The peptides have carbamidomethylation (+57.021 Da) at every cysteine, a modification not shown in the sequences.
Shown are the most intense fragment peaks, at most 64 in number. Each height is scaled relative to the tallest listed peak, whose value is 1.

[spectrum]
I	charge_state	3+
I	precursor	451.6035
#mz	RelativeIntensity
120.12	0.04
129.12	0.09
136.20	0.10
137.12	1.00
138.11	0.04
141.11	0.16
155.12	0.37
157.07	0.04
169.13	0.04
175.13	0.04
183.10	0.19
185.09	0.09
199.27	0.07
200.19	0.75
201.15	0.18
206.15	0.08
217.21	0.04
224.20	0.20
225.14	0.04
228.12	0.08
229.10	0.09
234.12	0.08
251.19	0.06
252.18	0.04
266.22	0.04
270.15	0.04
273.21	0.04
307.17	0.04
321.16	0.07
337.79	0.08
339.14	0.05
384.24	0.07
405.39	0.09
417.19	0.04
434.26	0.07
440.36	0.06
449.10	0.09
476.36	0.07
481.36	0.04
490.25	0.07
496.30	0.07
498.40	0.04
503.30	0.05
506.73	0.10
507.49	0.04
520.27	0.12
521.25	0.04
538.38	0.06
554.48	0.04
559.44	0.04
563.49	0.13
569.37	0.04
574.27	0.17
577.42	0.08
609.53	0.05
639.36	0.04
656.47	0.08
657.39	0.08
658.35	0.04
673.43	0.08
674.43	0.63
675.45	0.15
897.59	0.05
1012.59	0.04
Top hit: NILDSK[Label:13C(6)15N(2)]PTANK[Label:13C(6)15N(2)]K[Label:13C(6)15N(2)] 0.99
Mods: a heavy SILAC label on K6, a heavy SILAC label on K11 and a heavy SILAC label on K12 | Calculated mass: 1351.7886 Da | Precursor mass error: +0.1 ppm | From protein: Coronin-1C (CORO1C, Q9ULV4) | Residues: 408-419 | Protein's organism: Homo sapiens
Assignments: 137.12 y1-H2O, 200.19 a2, 674.43 y6, 155.12 y1, 675.45 y6 isotope, 563.49 y10++, 506.73 y9++, 405.39 y3, 449.10 y8++, 228.12 b2, 656.47 y6-H2O, 337.79 y6++, 577.42 y5, 476.36 y4, 897.59 y8, 559.44 y5-H2O, 273.21 y2-H2O, 1012.59 y9

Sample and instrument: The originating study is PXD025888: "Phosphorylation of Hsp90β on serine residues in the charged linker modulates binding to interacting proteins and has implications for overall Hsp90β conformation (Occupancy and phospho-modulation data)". The biological material was derived from Homo sapiens. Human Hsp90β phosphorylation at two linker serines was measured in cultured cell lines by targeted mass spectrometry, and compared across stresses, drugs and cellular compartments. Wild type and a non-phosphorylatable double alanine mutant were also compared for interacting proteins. Mass spectrometer used: Orbitrap Fusion. Fragment masses are of low resolution, good to about 0.5 m/z.